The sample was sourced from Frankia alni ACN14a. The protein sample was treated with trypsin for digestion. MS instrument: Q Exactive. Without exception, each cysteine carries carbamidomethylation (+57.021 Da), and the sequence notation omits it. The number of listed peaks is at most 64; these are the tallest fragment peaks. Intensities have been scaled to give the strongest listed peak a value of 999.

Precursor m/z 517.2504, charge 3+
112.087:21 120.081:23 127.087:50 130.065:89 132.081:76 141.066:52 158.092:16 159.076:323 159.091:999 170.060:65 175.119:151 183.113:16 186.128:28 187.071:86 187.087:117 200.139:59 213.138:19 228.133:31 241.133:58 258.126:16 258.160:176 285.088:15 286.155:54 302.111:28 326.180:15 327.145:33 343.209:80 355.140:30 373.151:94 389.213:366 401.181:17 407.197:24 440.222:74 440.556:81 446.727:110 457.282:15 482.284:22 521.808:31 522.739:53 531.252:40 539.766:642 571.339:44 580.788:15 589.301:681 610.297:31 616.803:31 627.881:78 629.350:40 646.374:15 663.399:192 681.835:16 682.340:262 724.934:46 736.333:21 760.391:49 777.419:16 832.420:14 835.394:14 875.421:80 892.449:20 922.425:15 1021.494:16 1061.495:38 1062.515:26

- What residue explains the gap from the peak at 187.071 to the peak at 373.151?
  Taking the difference yields 186.080, in agreement with tryptophan (W), residue mass 186.079.

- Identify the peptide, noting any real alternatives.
  DAWVWDMFRPAR, 99%

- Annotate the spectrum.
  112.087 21 imm R-17
120.081 23 imm F
127.087 50 unknown
130.065 89 unknown
132.081 76 unknown
141.066 52 unknown
158.092 16 y1-17
159.076 323 a2
159.091 999 imm W
170.060 65 unknown
175.119 151 y1
183.113 16 unknown
186.128 28 unknown
187.071 86 b2
187.087 117 unknown
200.139 59 unknown
213.138 19 unknown
228.133 31 unknown
241.133 58 unknown
258.126 16 internal AW
258.160 176 internal WV-28
285.088 15 unknown
286.155 54 internal WV
302.111 28 internal WD
326.180 15 y3-17
327.145 33 unknown
343.209 80 y3
355.140 30 b3-18
373.151 94 b3
389.213 366 y6^2+
401.181 17 internal VWD
407.197 24 unknown
440.222 74 unknown
440.556 81 unknown
446.727 110 y7^2+
457.282 15 unknown
482.284 22 y4-17
521.808 31 unknown
522.739 53 unknown
531.252 40 y8-17^2+
539.766 642 y8^2+
571.339 44 unknown
580.788 15 y9-17^2+
589.301 681 y9^2+
610.297 31 unknown
616.803 31 unknown
627.881 78 unknown
629.350 40 y5-17
646.374 15 y5
663.399 192 unknown
681.835 16 unknown
682.340 262 y10^2+
724.934 46 unknown
736.333 21 unknown
760.391 49 y6-17
777.419 16 y6
832.420 14 unknown
835.394 14 unknown
875.421 80 y7-17
892.449 20 y7
922.425 15 unknown
1021.494 16 unknown
1061.495 38 y8-17
1062.515 26 unknown

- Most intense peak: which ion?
  The peak at m/z 159.091 belongs to imm W, i.e. the immonium ion of tryptophan.

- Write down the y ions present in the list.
  y1, y3, y5, y6, y7, y8, y9 and y10.